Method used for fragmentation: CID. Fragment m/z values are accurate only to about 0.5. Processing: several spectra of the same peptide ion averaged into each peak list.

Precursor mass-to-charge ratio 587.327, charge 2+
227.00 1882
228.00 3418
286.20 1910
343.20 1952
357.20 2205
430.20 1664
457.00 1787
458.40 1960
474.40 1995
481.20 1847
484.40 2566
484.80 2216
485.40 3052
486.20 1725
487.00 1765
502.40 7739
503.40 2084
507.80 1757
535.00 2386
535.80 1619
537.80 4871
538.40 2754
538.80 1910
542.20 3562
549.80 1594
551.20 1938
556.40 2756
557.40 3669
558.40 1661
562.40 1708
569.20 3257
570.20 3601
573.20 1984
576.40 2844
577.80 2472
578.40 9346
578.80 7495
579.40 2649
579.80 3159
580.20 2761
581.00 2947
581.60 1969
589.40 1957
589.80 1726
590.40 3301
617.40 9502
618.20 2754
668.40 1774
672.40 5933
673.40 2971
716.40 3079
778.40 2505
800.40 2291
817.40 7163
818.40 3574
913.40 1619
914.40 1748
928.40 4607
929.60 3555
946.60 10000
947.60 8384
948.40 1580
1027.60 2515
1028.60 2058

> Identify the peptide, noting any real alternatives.
1) VKETVDQINK: 99%

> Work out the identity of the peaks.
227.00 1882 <unknown>
228.00 3418 <unknown>
286.20 1910 <unknown>
343.20 1952 <unknown>
357.20 2205 <b3>
430.20 1664 <unknown>
457.00 1787 <unknown>
458.40 1960 <b4>
474.40 1995 <unknown>
481.20 1847 <unknown>
484.40 2566 <y4-H2O>
484.80 2216 <unknown>
485.40 3052 <unknown>
486.20 1725 <unknown>
487.00 1765 <unknown>
502.40 7739 <y4>
503.40 2084 <y4 M+1>
507.80 1757 <unknown>
535.00 2386 <unknown>
535.80 1619 <unknown>
537.80 4871 <y9++>
538.40 2754 <unknown>
538.80 1910 <unknown>
542.20 3562 <unknown>
549.80 1594 <unknown>
551.20 1938 <unknown>
556.40 2756 <unknown>
557.40 3669 <b5>
558.40 1661 <b5 M+1>
562.40 1708 <unknown>
569.20 3257 <unknown>
570.20 3601 <unknown>
573.20 1984 <unknown>
576.40 2844 <unknown>
577.80 2472 <unknown>
578.40 9346 <p-H2O++>
578.80 7495 <unknown>
579.40 2649 <unknown>
579.80 3159 <unknown>
580.20 2761 <unknown>
581.00 2947 <unknown>
581.60 1969 <unknown>
589.40 1957 <unknown>
589.80 1726 <unknown>
590.40 3301 <unknown>
617.40 9502 <y5>
618.20 2754 <unknown>
668.40 1774 <unknown>
672.40 5933 <b6>
673.40 2971 <b6 M+1>
716.40 3079 <y6>
778.40 2505 <unknown>
800.40 2291 <b7>
817.40 7163 <y7>
818.40 3574 <y7 M+1>
913.40 1619 <b8>
914.40 1748 <unknown>
928.40 4607 <unknown>
929.60 3555 <unknown>
946.60 10000 <y8>
947.60 8384 <unknown>
948.40 1580 <unknown>
1027.60 2515 <b9>
1028.60 2058 <b9 M+1>

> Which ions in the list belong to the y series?
y4, y5, y6, y7, y8 and y9.